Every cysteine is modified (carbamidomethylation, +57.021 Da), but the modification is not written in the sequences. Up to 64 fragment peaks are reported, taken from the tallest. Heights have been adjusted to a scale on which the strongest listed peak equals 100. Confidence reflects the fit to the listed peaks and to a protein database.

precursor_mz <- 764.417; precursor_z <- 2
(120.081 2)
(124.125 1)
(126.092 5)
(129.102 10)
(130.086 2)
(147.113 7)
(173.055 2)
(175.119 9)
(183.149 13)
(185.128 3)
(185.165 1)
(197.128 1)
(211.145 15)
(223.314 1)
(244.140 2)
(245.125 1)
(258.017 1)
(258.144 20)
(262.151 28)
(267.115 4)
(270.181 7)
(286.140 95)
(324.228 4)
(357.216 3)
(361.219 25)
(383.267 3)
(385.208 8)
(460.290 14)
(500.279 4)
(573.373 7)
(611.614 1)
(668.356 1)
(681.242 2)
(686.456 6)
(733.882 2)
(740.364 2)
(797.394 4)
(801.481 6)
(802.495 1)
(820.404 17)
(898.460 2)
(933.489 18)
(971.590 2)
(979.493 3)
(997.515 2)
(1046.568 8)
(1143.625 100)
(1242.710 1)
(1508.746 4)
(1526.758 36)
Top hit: DGLVPLLSQEETVK (near certain, 99%)
Mods: none | Explained intensity: 64% | Backbone bonds with an ion: 7 of 13 | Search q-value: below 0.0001 | From protein: Roadblock/LAMTOR2 domain-containing protein (NVIE_007270, A0A060HP40) | Location: 37-50 | Precursor neutral mass: 1526.819 Da
Fragment matches:
y1-H2O: 129.102
y1-NH3: 130.086
y1: 147.113
b2: 173.055
int. PL-CO: 183.149
int. VP: 197.128
int. PL: 211.145
a3: 258.144
int. GLV: 270.181
b3: 286.140
int. PLL: 324.228
a4: 357.216
b4: 385.208
int. PLLSQE: 668.356
y7: 820.404
y8: 933.489
y9: 1046.568
y10: 1143.625

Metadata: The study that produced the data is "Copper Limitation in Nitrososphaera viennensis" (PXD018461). The biological material was derived from Nitrososphaera viennensis EN76. Recorded for this sample: strain: EN76; material: cells; treatment: copper limitation (TETA chelator); time: 13 days; extract: TRIzol protein extract. Digestion enzyme: trypsin. Analysis was carried out on Q Exactive Plus. Multiply charged fragments may be listed at their singly charged m/z, since the data were charge-deconvoluted.